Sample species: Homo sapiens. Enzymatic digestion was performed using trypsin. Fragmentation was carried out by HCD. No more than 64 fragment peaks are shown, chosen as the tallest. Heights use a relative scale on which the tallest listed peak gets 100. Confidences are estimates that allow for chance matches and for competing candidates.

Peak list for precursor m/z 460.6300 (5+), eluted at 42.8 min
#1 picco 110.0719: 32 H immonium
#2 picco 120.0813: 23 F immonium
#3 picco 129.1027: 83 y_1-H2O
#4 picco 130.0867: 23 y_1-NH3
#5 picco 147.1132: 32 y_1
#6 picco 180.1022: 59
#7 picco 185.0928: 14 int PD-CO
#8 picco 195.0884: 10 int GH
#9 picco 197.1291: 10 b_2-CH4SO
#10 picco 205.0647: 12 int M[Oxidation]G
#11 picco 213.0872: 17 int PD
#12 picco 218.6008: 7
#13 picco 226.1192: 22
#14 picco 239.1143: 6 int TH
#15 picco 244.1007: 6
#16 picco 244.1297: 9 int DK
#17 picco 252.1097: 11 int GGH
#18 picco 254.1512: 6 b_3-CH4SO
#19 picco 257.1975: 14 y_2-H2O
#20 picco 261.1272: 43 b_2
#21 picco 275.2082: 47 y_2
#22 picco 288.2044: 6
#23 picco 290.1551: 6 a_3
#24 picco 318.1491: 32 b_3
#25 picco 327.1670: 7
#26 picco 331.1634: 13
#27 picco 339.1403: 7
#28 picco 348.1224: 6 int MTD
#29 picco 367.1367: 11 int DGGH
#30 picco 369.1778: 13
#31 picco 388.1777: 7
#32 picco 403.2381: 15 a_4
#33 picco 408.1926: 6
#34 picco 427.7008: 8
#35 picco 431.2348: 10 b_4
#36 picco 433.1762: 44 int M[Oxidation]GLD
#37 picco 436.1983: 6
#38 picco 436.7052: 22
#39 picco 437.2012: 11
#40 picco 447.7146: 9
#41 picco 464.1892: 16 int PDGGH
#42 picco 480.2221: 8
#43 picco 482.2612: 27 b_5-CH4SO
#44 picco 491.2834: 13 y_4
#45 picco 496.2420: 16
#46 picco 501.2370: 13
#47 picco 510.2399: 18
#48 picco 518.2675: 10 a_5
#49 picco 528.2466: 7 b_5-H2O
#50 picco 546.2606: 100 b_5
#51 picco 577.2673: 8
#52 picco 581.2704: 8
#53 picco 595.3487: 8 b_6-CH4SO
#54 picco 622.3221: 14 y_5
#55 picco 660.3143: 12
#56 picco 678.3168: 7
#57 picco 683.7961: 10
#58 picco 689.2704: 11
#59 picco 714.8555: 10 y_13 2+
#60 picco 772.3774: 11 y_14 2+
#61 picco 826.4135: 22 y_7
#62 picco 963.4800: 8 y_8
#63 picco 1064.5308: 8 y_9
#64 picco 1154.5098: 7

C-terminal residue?
K, lysine.

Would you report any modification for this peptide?
Yes. On the peptide: oxidation on M2.

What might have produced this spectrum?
{"IM[Oxidation]GLDLPDGGHLTHGFMTDKK": "firm, 99%"}

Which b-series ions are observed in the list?
b2, b3, b4 and b5.

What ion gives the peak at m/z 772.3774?
The peak at m/z 772.3774 is y_14 2+: the last 14 residues (DGGHLTHGFMTDKK), charge 2+.